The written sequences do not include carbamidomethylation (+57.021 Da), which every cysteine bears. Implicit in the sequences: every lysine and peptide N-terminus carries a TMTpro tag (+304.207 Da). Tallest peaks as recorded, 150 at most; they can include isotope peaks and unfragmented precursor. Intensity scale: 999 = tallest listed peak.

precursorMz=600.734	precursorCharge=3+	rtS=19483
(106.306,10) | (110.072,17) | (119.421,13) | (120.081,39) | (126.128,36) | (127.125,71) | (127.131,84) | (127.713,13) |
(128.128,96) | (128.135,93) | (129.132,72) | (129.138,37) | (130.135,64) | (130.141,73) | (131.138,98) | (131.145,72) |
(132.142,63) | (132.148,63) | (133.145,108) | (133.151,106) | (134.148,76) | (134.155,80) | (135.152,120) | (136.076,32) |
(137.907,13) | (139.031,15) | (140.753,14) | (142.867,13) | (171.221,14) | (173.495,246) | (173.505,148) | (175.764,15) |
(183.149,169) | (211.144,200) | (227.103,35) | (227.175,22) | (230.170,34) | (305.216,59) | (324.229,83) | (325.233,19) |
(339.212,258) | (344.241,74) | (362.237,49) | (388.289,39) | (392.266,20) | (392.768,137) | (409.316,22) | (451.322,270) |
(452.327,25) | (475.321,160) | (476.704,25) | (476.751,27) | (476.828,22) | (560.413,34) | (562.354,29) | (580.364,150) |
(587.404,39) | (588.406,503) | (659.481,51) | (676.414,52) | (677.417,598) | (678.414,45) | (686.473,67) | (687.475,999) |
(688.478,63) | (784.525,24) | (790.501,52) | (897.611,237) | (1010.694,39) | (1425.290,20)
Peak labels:
y1 +K 451.322
y2 +E 580.364
y3 +P 677.417
y3(2+) 339.212
y4 +L 790.501
b1 +G 362.237
b2 +L 475.321
b3 +L 588.406
b4 +V 687.475
b5 +P 784.525
b6 +I 897.611
b7 +L 1010.694
y2-H2O 562.354
a3 560.413
a4 659.481
internal PI-CO 183.149
internal PI 211.144
internal PE 227.103
internal LL 227.175
internal PIL 324.229
intact tag 305.216
tag reporter 126.128
tag reporter 127.125
tag reporter 127.131
tag reporter 128.128
tag reporter 128.135
tag reporter 129.132
tag reporter 129.138
tag reporter 130.135
tag reporter 130.141
tag reporter 131.138
tag reporter 131.145
tag reporter 132.142
tag reporter 132.148
tag reporter 133.145
tag reporter 133.151
tag reporter 134.148
tag reporter 134.155
tag reporter 135.152
internal PIL isotope 325.233
y1 isotope 452.327
y3 isotope 678.414
b4 isotope 688.478
Best candidate: GLLVPILLPEK
Certainty: 0.99
Elemental formula: C74[13C]14H152N14[15N]4O20 | Share of listed intensity explained: 83% | From protein: Mannose-P-dolichol utilization defect 1 protein (Mpdu1, Q9R0Q9) | Position in protein: 11-21 | Organism: Mus musculus | Precursor neutral mass: 1799.180 Da | Order taken from the database: none

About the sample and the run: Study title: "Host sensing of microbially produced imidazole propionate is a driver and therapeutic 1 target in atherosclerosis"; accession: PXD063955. The sample derives from Mus musculus. Cleavage enzyme: trypsin. Which instrument and fragmentation? Orbitrap Fusion and HCD.